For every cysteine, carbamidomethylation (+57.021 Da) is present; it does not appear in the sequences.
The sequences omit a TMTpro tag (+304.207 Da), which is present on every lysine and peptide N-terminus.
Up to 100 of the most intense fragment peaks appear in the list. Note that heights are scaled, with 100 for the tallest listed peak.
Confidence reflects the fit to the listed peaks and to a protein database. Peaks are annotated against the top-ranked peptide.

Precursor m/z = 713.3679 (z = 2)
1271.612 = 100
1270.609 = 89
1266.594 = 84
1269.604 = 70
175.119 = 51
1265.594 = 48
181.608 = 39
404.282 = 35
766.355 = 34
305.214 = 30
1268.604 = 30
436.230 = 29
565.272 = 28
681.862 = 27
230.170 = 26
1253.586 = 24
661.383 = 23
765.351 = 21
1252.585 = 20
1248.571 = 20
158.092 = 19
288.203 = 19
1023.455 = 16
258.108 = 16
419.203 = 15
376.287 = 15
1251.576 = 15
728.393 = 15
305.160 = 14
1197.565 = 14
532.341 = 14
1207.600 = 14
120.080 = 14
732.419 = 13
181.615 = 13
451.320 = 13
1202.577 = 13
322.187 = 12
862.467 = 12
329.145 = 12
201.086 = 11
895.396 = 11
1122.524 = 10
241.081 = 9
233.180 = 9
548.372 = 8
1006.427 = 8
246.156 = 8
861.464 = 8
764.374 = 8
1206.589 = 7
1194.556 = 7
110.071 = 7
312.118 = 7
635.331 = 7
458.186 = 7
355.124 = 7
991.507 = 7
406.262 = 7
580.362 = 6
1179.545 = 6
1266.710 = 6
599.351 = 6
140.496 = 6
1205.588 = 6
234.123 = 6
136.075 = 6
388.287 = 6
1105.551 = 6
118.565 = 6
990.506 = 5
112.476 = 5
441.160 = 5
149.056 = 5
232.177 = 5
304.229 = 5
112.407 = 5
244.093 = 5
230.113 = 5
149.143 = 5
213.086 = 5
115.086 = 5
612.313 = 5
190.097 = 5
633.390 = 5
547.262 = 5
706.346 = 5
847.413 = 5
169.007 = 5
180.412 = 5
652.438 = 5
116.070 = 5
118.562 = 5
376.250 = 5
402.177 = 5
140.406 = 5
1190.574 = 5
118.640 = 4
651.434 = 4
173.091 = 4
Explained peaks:
  175.119 y1 +R
  322.187 y2 +F
  436.230 y3 +N
  565.272 y4 +E
  765.351 y6 +AE
  404.282 b1 +V
  532.341 b2 +Q
  661.383 b3 +E
  732.419 b4 +A
  861.464 b5 +E
  990.506 b6 +E
  158.092 y1-NH3
  305.160 y2-NH3
  419.203 y3-NH3
  547.262 y4-H2O
  376.287 a1
  633.390 a3
  329.145 int QEA
  458.186 int QEAE
  120.080 Imm-F
  305.214 whole tag
  991.507 b6 iso1
Proposed sequence: VQEAEENFR
Match probability: 99%
Monoisotopic mass: 1424.7220 Da
Share of listed intensity explained: 26%
Bonds covered: 8 of 8
Protein match: Tetratricopeptide repeat protein 39A (TTC39A, Q5SRH9)

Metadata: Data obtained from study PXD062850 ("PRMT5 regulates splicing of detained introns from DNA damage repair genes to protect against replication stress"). Sample origin: Homo sapiens. Sample conditions: material: Merkel cell carcinoma cells. Proteins were subjected to digestion with trypsin. For these measurements the instrument was Orbitrap Eclipse and fragmentation was done by HCD.